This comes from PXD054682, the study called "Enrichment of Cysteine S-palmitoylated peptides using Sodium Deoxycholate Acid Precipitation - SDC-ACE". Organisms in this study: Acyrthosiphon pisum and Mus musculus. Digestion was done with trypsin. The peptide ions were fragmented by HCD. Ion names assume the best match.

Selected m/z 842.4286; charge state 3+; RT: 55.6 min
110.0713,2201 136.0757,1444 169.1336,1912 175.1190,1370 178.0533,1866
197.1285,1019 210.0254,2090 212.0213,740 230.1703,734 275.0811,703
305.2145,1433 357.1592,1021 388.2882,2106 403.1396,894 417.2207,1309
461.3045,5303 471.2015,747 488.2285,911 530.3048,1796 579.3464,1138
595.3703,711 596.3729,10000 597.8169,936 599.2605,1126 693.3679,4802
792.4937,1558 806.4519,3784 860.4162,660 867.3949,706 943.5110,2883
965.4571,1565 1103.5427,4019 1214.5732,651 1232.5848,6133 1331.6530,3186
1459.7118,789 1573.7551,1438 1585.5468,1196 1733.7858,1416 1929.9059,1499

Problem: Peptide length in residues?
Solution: Peptide length = 17 residues.

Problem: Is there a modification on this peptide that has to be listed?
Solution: Yes. Mods: a TMTpro tag on K2, carbamidomethylation on C5 and carbamidomethylation on C10.

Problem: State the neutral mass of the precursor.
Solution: (m/z − 1.00728) × 3 = 2524.264 Da.

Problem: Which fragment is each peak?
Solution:
- 175.1190: y1
- 417.2207: y3
- 530.3048: y4
- 693.3679: y5
- 806.4519: y6
- 943.5110: y7
- 1103.5427: y8
- 1232.5848: y9
- 1331.6530: y10
- 1459.7118: y11
- 1573.7551: y12
- 1733.7858: y13
- 867.3949: y13(2+)
- 1929.9059: y15
- 965.4571: y15(2+)
- 596.3729: b2
- 792.4937: b4
- 597.8169: b7(2+)
- 860.4162: b11(2+)
- 1214.5732: y9-H2O
- 579.3464: b2-NH3
- 169.1336: PV-CO internal
- 197.1285: PV internal
- 275.0811: C[Carbamidomethyl]N internal
- 357.1592: PVC[Carbamidomethyl] internal
- 403.1396: C[Carbamidomethyl]NQ internal
- 471.2015: PVC[Carbamidomethyl]N internal
- 599.2605: PVC[Carbamidomethyl]NQ internal
- 110.0713: immonium H
- 136.0757: immonium Y
- 305.2145: intact tag

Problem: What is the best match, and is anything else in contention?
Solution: YK[TMTpro]PVC[Carbamidomethyl]NQVEC[Carbamidomethyl]HLYLNQR
Reliability: very high

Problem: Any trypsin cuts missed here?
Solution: No.

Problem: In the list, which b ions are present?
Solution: b2, b4, b7 and b11.

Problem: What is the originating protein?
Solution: Aldo-keto reductase family 1 member C13 (Akr1c13, Q8VC28, Mus musculus), residues 184 to 200 (not unique: other genes encoding it, 1).

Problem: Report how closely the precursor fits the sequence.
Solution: The expected m/z is 842.4286, making the error 0.0 ppm.